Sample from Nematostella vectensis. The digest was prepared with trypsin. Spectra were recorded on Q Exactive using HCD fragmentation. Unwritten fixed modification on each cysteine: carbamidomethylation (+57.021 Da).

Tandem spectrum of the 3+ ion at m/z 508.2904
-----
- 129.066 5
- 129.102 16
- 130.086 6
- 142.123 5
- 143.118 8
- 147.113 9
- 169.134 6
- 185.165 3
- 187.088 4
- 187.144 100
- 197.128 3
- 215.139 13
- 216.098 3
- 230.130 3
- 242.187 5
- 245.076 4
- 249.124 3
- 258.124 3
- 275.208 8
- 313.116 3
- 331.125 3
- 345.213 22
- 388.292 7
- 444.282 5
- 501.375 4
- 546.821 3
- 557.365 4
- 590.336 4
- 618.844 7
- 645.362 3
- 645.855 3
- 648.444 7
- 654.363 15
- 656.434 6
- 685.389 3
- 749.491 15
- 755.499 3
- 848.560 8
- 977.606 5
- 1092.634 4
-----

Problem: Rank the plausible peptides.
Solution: AWNNQGPVVIVPTK [very likely]

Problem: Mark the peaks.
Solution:
345.21  y3+
129.10  y1-H2O+
147.11  y1+
656.43  y6+
130.09  y1-NH3+
444.28  y4+
557.37  y5+
755.50  y7+
230.13  a2+
258.12  b2+

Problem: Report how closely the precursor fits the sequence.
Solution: +12.5 ppm, based on a calculated m/z of 508.2841.

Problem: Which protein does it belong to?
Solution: phosphoenolpyruvate mutase (NEMVEDRAFT_v1g189422, A7SG07), residues 192 to 205.